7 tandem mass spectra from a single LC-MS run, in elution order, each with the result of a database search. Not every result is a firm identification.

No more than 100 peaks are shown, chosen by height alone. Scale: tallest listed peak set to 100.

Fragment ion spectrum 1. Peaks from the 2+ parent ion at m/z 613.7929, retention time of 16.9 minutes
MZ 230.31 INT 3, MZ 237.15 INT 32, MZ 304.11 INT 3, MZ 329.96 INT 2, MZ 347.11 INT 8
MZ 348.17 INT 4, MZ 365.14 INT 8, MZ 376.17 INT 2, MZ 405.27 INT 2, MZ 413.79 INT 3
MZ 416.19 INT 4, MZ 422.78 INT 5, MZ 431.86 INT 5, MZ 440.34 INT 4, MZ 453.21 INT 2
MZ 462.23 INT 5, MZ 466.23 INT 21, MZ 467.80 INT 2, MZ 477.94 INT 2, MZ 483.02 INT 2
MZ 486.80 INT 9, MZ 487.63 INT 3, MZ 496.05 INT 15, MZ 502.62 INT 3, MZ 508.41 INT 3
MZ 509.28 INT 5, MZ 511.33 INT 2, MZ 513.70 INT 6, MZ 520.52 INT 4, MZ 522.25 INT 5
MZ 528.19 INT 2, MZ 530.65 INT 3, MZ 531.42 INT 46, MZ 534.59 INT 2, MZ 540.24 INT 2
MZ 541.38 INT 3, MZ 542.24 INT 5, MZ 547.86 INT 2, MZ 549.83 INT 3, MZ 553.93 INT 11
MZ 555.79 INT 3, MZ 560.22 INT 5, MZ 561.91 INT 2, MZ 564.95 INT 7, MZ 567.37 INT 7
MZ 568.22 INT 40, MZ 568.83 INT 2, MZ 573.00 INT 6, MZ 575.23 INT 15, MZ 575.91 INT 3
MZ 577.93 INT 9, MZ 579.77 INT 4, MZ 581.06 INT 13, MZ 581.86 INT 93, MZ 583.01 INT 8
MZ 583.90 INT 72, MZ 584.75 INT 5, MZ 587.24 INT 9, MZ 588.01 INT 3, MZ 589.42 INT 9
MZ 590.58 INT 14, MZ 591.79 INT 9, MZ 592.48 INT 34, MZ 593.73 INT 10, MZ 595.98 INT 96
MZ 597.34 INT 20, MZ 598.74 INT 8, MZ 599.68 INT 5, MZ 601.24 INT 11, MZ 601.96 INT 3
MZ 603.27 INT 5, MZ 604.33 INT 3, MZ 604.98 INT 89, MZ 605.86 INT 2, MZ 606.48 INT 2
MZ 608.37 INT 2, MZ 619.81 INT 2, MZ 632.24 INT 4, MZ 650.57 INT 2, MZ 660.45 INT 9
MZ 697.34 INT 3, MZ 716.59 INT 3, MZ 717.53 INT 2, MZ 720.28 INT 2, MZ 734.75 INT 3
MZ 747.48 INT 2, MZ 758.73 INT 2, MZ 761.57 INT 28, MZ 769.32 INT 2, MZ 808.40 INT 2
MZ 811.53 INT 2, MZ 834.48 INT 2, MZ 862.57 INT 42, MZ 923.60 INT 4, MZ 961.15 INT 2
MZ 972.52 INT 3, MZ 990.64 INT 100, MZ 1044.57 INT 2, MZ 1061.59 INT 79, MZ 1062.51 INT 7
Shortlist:
1. [TMT6plex]-SVDETTQAM[Oxidation] [99%]
Modified residues: a TMT 6/10/11-plex tag on the N-terminus and oxidation on M9; Formula: C46[13C]4H84N11[15N]O21S; Explained intensity: 40%; Residues the ladder does not order: S1-D3
Fragment annotation: y2 at 237.15 | y3 at 365.14 | y4 at 466.23 | b3 at 531.42 | y5 at 567.37 | parent-H2O(2+) at 604.98 | b4 at 660.45 | b5 at 761.57 | b6 at 862.57 | b7-H2O at 972.52 | b7 at 990.64 | b8-NH3 at 1044.57 | b8 at 1061.59 | b8 isotope at 1062.51

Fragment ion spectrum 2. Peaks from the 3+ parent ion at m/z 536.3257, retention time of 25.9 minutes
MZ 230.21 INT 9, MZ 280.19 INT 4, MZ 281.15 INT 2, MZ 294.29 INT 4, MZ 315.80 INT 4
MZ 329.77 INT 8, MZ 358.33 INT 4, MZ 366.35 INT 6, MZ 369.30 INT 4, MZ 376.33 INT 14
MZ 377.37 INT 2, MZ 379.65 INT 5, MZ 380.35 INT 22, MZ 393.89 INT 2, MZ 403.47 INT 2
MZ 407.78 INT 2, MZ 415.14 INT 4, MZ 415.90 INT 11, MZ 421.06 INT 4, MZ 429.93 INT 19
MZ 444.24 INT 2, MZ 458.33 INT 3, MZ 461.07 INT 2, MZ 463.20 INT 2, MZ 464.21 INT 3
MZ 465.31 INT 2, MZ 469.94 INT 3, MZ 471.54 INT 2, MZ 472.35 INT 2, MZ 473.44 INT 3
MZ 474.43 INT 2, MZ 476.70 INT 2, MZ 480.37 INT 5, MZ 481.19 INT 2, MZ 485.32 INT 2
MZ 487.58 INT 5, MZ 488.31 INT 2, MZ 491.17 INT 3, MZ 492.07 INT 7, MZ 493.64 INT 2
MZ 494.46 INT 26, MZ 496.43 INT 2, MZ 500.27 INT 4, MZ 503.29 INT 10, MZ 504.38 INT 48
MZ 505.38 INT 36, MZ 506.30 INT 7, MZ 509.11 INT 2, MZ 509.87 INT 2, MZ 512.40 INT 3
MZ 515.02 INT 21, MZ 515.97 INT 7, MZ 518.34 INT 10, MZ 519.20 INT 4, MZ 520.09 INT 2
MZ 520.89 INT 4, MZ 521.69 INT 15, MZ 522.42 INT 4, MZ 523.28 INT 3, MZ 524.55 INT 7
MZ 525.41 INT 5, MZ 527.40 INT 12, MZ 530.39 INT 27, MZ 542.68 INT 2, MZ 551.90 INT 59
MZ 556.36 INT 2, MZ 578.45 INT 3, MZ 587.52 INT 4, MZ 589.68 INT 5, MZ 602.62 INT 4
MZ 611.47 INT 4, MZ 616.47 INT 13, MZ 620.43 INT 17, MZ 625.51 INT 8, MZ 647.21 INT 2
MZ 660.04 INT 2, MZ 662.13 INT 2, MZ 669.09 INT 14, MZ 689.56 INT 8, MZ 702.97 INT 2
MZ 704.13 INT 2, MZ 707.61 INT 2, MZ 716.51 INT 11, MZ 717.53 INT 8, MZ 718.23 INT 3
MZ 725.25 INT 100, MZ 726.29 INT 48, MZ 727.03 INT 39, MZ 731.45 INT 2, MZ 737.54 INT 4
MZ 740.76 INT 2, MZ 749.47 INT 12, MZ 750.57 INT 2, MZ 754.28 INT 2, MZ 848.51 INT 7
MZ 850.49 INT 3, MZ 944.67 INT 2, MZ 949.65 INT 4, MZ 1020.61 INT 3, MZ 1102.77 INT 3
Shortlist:
1. [TMT6plex]-K[TMT6plex]ATVEDEK[TMT6plex] [99%]
Modified residues: a TMT 6/10/11-plex tag on the N-terminus, a TMT 6/10/11-plex tag on K1 and a TMT 6/10/11-plex tag on K8; Formula: C62[13C]12H126N13[15N]3O22; Explained intensity: 29%; Residues the ladder does not order: none
Fragment annotation: b2(2+) at 329.77 | y1 at 376.33 | y1 isotope at 377.37 | b3(2+) at 380.35 | y5-H2O(2+) at 415.90 | b4(2+) at 429.93 | b5(2+) at 494.46 | parent-H2O(3+) at 530.39 | b6(2+) at 551.90 | b1 at 587.52 | b7(2+) at 616.47 | y3 at 620.43 | y4 at 749.47 | y4 isotope at 750.57 | y5 at 848.51 | y6 at 949.65 | y7 at 1020.61 | b6 at 1102.77

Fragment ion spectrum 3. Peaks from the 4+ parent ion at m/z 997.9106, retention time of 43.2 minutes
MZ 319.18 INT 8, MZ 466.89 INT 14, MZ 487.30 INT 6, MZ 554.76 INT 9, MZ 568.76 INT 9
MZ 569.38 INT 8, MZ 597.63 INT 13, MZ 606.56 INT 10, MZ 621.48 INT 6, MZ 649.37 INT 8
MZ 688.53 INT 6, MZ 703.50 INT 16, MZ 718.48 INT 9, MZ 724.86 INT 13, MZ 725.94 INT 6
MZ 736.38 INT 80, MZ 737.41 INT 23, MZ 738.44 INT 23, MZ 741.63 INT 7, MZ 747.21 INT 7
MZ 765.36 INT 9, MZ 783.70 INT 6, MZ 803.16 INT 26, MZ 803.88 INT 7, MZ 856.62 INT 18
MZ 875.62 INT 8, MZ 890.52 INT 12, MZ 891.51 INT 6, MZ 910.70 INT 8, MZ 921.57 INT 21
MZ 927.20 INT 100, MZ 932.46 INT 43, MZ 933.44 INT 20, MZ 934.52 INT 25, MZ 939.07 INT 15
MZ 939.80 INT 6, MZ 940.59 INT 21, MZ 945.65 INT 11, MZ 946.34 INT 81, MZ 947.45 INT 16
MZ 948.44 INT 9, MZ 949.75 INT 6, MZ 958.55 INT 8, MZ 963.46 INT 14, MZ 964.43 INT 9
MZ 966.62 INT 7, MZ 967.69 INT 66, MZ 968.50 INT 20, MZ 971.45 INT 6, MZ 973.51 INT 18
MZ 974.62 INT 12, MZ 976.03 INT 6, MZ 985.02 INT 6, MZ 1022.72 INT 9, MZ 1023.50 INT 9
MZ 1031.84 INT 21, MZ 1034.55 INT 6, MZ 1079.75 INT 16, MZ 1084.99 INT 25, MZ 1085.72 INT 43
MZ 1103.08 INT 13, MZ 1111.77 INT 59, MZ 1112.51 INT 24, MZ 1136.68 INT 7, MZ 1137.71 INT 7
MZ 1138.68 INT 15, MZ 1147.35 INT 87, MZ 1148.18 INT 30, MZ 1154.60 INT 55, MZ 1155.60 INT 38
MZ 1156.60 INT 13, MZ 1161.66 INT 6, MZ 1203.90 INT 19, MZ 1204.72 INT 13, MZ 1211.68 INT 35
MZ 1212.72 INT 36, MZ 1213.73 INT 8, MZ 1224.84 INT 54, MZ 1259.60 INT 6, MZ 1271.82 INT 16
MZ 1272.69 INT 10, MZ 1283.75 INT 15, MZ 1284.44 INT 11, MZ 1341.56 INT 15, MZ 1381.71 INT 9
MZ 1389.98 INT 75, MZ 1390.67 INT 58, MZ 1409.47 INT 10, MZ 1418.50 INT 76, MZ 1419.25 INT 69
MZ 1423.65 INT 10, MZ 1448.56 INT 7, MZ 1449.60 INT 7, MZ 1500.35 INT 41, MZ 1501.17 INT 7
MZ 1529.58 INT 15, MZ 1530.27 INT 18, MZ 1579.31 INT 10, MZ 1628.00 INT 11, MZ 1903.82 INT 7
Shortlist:
1. [TMT6plex]-VC[Carbamidomethyl]C[Carbamidomethyl]SPGTYGPDC[Carbamidomethyl]LAC[Carbamidomethyl]QGGSQRPC[Carbamidomethyl]SGN[Deamidated]GHC[Carbamidomethyl]SGDGSR [90%]
Modified residues: a TMT 6/10/11-plex tag on the N-terminus, carbamidomethylation on C2, carbamidomethylation on C3, carbamidomethylation on C12, carbamidomethylation on C15, carbamidomethylation on C23, deamidation on N26 and carbamidomethylation on C29; Formula: C151[13C]4H243N52[15N]O59S6; Explained intensity: 51%; Residues the ladder does not order: V1-C3, P5-G6, T7-Y8, P10-D11, S19-R21, P22-N26, G27-D32, G33-R35
Fragment annotation: y3 at 319.18 | y9(2+) at 466.89 | a3 at 621.48 | b3 at 649.37 | b4-H2O at 718.48 | y14(2+) at 724.86 | b4 at 736.38 | b4 isotope at 737.41 | y21(3+) at 741.63 | y22(3+) at 765.36 | y15(2+) or y23(3+) at 803.16 | b6 at 890.52 | b6 isotope at 891.51 | y17(2+) at 910.70 | y9 at 932.46 | y9 isotope at 933.44 | y18(2+) at 939.07 | y19-H2O(2+) at 958.55 | y19(2+) at 967.69 | b7-H2O at 973.51 | b7-H2O isotope at 974.62 | y20-H2O(2+) at 1022.72 | y20(2+) at 1031.84 | b18(2+) at 1085.72 | y21(2+) at 1111.77 | b8-H2O at 1136.68 | y22(2+) at 1147.35 | b8 at 1154.60 | b8 isotope at 1155.60 | y23(2+) at 1203.90 | b9 at 1211.68 | y24(2+) at 1283.75 | y26(2+) at 1389.98 | b23-H2O(2+) at 1390.67 | y27(2+) at 1418.50 | b11 at 1423.65 | y14 at 1448.56 | y14 isotope at 1449.60 | b26(2+) at 1529.58

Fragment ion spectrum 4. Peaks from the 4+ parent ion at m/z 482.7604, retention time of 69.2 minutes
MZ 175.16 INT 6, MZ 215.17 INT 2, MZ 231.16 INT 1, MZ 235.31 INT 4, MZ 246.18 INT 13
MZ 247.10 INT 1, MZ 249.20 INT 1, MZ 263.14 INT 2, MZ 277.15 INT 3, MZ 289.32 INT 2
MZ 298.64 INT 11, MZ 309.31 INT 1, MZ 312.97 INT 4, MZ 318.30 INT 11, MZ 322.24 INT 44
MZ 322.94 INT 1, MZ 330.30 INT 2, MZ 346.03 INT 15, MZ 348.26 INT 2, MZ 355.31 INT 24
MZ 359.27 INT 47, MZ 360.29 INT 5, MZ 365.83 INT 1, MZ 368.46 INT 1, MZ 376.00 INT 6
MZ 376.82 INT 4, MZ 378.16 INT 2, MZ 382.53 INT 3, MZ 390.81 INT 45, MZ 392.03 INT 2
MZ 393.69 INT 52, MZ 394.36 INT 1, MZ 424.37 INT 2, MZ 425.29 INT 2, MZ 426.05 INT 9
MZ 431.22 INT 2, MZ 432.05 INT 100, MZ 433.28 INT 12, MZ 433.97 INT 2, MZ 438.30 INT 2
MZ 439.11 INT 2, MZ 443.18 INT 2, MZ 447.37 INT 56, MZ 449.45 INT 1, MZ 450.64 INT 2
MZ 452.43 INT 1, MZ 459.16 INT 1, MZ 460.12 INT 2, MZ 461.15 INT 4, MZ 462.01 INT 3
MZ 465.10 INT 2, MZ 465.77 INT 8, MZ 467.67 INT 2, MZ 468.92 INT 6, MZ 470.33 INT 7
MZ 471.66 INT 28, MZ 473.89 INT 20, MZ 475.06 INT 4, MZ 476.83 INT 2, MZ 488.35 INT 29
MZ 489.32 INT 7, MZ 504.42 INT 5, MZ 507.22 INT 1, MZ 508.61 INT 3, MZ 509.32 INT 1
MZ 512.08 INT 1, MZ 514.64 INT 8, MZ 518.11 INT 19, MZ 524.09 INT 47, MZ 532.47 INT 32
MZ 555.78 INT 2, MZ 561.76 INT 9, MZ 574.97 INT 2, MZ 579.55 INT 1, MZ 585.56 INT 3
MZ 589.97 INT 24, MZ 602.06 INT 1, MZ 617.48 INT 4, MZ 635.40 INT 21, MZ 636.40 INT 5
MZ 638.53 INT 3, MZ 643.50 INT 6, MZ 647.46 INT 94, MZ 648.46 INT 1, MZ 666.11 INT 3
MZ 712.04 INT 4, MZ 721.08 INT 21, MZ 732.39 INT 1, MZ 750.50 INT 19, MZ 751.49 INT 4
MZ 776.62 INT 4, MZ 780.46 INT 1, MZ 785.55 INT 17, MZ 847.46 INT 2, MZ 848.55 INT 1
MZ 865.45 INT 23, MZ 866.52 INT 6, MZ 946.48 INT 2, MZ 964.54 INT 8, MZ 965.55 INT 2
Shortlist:
1. [TMT6plex]-RGEAHLAVN[Deamidated]DFELAR [99%]
Modified residues: a TMT 6/10/11-plex tag on the N-terminus and deamidation on N9; Formula: C81[13C]4H135N24[15N]O26; Explained intensity: 79%; Residues the ladder does not order: R1-H5
Fragment annotation: y1 at 175.16 | y2 at 246.18 | y5(2+) at 318.30 | b4(2+) or b7(3+) at 322.24 | b8(3+) at 355.31 | y3 at 359.27 | y3 isotope at 360.29 | b5(2+) at 390.81 | b9(3+) at 393.69 | b2-H2O at 425.29 | b10(3+) at 432.05 | b6(2+) at 447.37 | y4-H2O at 470.33 | b7-H2O(2+) or y8-H2O(2+) at 473.89 | y4 at 488.35 | y4 isotope at 489.32 | y9(2+) or b12-H2O(3+) at 518.11 | b12(3+) or b8-NH3(2+) at 524.09 | b8(2+) at 532.47 | b13(3+) at 561.76 | y10(2+) at 574.97 | b9(2+) at 589.97 | y5 at 635.40 | y5 isotope at 636.40 | b10(2+) at 647.46 | b11(2+) at 721.08 | y6 at 750.50 | y6 isotope at 751.49 | b12(2+) at 785.55 | y7-H2O at 847.46 | y7-H2O isotope at 848.55 | y7 at 865.45 | y7 isotope at 866.52 | y8 at 964.54 | y8 isotope at 965.55

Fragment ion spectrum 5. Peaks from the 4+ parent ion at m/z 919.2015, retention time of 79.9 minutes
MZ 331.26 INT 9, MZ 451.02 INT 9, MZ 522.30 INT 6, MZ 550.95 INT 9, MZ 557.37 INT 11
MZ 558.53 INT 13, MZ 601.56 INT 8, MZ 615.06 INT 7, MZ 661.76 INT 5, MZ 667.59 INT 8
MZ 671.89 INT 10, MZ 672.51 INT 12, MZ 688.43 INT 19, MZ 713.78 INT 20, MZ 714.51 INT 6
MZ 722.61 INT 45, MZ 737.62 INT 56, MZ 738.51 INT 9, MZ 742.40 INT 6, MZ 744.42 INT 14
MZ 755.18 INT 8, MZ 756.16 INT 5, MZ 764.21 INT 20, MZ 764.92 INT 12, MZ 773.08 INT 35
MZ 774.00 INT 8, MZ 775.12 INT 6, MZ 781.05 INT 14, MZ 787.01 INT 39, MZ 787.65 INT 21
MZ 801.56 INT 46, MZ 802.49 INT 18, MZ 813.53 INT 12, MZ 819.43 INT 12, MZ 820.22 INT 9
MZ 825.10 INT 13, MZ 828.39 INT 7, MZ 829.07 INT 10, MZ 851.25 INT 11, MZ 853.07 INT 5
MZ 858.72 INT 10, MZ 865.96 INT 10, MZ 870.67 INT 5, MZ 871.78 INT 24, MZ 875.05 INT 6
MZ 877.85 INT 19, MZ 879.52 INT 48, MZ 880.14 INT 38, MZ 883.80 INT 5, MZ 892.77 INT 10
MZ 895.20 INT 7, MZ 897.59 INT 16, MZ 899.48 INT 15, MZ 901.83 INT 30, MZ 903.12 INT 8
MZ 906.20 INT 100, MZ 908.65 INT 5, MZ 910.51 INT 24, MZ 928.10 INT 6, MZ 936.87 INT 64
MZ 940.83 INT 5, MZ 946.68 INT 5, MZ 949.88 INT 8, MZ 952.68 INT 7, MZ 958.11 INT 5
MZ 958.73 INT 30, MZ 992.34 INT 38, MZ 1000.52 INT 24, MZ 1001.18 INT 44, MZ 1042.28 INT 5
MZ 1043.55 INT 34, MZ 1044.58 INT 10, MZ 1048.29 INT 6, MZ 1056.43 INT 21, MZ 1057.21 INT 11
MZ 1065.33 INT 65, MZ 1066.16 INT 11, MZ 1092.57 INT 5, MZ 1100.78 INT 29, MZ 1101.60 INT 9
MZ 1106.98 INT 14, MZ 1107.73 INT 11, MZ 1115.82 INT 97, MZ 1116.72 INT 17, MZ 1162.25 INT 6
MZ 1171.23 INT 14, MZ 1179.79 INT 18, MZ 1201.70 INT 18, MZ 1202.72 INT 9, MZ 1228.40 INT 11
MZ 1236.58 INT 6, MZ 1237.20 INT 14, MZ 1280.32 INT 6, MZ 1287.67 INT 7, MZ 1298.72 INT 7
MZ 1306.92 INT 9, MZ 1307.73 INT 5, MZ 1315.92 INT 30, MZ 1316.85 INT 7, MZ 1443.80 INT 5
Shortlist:
1. [TMT6plex]-TPEMINQGTNQTEQNGQVMNITNSGHENK[TMT6plex] at M+1 [85%]
2. [TMT6plex]-TPEMINQGTNQTEQN[Deamidated]GQVMNITNSGHENK[TMT6plex] [10%]
Deamidation and a 13C precursor both add about 1 Da.
Modified residues: a TMT 6/10/11-plex tag on the N-terminus and a TMT 6/10/11-plex tag on K29; Formula: C144[13C]8H248N44[15N]2O55S2; Explained intensity: 52%; Residues the ladder does not order: P2-E3, N6-Q7, E13-Q14, Q17-V18, M19-N20, T22-N23, G25-K29
Fragment annotation (first sequence): b1 at 331.26 | y6(2+) at 451.02 | b3 at 557.37 | y8(2+) at 558.53 | y3-H2O or b9(2+) at 601.56 | y9(2+) at 615.06 | b4 at 688.43 | b11(2+) at 722.61 | y11(2+) at 737.62 | y18(3+) at 744.42 | b12(2+) at 773.08 | y19(3+) or y12(2+) at 787.01 | b5 at 801.56 | b5 isotope at 802.49 | y5 at 813.53 | y20(3+) at 825.10 | y13(2+) at 851.25 | y21(3+) at 858.72 | y14-H2O(2+) at 870.67 | y22(3+) at 877.85 | y14(2+) at 879.52 | b14-H2O(2+) at 892.77 | b6-H2O at 897.59 | b14(2+) at 901.83 | y15(2+) at 936.87 | b15-H2O(2+) at 949.88 | b17-H2O(2+) at 1042.28 | b7 at 1043.55 | b7 isotope at 1044.58 | y17(2+) at 1065.33 | b8 or b18(2+) at 1100.78 | y8 or y18(2+) at 1115.82 | y19(2+) at 1179.79 | b9 at 1201.70 | b9 isotope at 1202.72 | b10-NH3 at 1298.72 | b10 or y22(2+) at 1315.92 | b11 at 1443.80

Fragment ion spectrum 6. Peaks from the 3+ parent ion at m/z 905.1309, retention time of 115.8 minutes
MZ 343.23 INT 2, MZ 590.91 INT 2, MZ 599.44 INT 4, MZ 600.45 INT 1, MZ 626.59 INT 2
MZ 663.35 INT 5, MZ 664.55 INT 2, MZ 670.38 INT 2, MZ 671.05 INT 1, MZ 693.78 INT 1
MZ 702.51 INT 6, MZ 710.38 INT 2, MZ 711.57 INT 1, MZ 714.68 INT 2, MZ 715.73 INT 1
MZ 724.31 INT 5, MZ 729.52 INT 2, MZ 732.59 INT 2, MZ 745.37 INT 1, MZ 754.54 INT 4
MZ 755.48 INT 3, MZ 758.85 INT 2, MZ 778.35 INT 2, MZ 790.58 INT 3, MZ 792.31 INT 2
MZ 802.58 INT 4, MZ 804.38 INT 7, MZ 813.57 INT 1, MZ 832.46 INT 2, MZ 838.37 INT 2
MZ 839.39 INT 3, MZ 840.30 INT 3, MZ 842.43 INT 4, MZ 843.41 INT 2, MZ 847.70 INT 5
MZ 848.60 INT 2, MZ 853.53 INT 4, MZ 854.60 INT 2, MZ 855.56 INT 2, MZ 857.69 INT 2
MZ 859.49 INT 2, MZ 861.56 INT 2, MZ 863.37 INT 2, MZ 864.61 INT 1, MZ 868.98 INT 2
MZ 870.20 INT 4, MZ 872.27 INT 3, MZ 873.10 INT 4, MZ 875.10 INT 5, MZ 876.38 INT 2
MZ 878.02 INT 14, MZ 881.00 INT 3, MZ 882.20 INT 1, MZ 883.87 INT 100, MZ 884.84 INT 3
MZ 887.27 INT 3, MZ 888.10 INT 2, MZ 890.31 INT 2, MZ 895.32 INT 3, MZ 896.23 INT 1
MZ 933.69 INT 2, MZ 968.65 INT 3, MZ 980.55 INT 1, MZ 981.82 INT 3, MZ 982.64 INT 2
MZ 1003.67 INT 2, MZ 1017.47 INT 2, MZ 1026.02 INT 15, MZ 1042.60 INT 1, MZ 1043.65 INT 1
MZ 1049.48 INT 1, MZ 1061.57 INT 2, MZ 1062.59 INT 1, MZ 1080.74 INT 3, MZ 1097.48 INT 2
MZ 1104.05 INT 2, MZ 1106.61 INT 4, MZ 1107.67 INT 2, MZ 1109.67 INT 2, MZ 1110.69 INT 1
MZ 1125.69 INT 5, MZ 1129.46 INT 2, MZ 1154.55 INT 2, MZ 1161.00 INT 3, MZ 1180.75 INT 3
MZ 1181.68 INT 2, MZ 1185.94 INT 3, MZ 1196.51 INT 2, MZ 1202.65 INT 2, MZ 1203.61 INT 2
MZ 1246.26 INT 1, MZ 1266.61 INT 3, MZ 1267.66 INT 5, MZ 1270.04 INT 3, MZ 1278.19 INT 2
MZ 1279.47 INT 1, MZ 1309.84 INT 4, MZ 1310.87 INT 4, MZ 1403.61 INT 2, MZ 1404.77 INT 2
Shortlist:
1. [TMT6plex]-ILGLQVQ[Deamidated]QAEHC[Carbamidomethyl]SIQDAQAAM[Oxidation]R [35%]
2. [TMT6plex]-ILGLQVQQAEHC[Carbamidomethyl]SIQ[Deamidated]DAQAAM[Oxidation]R [30%]
3. [TMT6plex]-ILGLQVQQ[Deamidated]AEHC[Carbamidomethyl]SIQDAQAAM[Oxidation]R [20%]
Fragment annotation (first sequence): b4 at 626.59 | y6 at 663.35 | y6 isotope at 664.55 | y12(2+) at 702.51 | b5 at 754.54 | b5 isotope at 755.48 | y14(2+) at 802.58 | b6 at 853.53 | b6 isotope at 854.60 | b15(2+) at 968.65 | b16(2+) at 1026.02 | y10 at 1106.61 | y10 isotope at 1107.67 | b18(2+) at 1125.69 | y11 at 1266.61

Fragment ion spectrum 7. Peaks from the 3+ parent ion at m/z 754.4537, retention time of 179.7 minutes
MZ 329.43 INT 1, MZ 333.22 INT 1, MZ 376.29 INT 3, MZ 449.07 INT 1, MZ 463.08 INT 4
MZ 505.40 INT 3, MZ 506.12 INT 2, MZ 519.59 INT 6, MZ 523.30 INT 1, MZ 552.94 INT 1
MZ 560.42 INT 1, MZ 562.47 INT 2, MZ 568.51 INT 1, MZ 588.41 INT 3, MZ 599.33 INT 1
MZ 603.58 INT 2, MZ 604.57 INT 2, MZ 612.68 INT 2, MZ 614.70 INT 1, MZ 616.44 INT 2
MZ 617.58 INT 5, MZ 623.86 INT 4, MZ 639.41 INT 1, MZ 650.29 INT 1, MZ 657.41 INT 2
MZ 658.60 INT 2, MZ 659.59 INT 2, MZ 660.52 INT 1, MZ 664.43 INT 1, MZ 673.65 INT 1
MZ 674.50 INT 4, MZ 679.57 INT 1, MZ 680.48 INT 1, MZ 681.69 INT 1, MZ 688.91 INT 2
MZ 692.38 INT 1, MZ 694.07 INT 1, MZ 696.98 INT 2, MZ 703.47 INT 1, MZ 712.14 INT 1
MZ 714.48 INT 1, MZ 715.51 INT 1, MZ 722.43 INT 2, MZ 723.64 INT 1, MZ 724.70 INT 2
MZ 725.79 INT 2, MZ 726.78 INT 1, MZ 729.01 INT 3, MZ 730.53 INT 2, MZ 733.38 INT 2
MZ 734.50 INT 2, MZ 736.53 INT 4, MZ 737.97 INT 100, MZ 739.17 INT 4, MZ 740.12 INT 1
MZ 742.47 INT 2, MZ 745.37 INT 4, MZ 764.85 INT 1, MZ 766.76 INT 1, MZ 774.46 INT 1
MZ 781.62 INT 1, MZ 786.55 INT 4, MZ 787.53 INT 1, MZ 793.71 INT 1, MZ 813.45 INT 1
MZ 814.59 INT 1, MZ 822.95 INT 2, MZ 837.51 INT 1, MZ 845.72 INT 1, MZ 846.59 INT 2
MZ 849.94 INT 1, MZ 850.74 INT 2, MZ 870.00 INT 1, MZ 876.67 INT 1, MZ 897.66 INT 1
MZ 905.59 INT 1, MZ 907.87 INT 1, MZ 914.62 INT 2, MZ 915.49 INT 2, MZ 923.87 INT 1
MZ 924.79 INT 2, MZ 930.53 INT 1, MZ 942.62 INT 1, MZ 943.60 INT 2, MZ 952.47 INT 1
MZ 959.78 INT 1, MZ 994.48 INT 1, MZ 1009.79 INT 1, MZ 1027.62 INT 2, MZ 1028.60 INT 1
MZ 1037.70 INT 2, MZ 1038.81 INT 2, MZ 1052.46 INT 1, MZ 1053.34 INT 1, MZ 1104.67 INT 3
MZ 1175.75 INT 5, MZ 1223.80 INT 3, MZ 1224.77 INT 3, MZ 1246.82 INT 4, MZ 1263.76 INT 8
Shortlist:
1. [TMT6plex]-K[TMT6plex]YSSIPVIQGIVNEVR at M+1 [99%]
Modified residues: a TMT 6/10/11-plex tag on the N-terminus and a TMT 6/10/11-plex tag on K1; Formula: C97[13C]8H176N24[15N]2O28; Explained intensity: 47%; Residues the ladder does not order: K1-S4, P6-V7, I8-Q9, G10-R16
Fragment annotation: b4(2+) at 463.08 | y9-H2O(2+) at 505.40 | b5(2+) at 519.59 | b7(2+) at 617.58 | b9-H2O(2+) at 729.01 | b9(2+) at 737.97 | y7 at 786.55 | y7 isotope at 787.53 | b5 at 1037.70 | b5 isotope at 1038.81 | y11 at 1223.80 | y11 isotope at 1224.77

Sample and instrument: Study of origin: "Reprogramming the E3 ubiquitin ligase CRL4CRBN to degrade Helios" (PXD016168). The sample analysed here came from Homo sapiens. Sample conditions: run type: fraction series; strain: Jurkat; material: cells; health: T-cell acute lymphoblastic leukemia cell line; time: 4 hours; tmt channels: vehicle (DMSO) x3, ALV1 1 µM, ALV2 1 µM; fraction: 21. Proteolysis was carried out with trypsin. Instrument: Orbitrap Fusion Lumos (fragmentation by CID). Low-resolution MS/MS; allow 0.5 m/z on fragment masses.